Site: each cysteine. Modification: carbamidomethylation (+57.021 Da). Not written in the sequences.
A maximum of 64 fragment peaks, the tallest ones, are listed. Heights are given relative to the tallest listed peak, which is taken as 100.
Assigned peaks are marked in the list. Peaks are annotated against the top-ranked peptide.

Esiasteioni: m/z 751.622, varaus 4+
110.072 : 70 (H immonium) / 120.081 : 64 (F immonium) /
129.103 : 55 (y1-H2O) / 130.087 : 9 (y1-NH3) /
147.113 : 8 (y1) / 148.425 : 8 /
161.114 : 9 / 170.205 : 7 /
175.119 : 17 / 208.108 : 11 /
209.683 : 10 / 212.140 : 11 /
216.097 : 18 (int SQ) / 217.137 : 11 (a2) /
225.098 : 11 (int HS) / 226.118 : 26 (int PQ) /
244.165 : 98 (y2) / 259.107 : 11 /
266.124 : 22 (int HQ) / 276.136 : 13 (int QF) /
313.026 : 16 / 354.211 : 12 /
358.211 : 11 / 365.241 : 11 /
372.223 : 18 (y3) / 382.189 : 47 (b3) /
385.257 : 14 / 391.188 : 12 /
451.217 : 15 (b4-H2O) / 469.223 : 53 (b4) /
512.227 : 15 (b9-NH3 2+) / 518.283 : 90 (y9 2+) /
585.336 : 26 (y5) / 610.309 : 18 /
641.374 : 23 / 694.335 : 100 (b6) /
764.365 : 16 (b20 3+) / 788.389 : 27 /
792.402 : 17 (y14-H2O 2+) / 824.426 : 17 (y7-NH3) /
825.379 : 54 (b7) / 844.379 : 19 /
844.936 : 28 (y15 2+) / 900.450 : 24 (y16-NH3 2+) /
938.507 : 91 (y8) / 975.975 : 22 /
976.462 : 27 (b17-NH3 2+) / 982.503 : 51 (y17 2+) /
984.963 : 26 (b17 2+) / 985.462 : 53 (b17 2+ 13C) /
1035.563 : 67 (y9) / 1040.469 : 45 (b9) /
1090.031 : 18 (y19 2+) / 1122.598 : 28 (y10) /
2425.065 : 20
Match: MIHSPQMSQFQSLTHQSPPQQNVQPK
Probability: 99%
Chemical formula: C129H203N39O40S2 | Protein's organism: Homo sapiens | Precursor neutral mass: 3002.459 Da | Residues the ladder does not order: M1-H3, P5-Q6, S8-Q9, F10-Q11, S12-Q16, P19-Q20, N22-V23

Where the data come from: The sample comes from Homo sapiens. The method of fragmentation was HCD.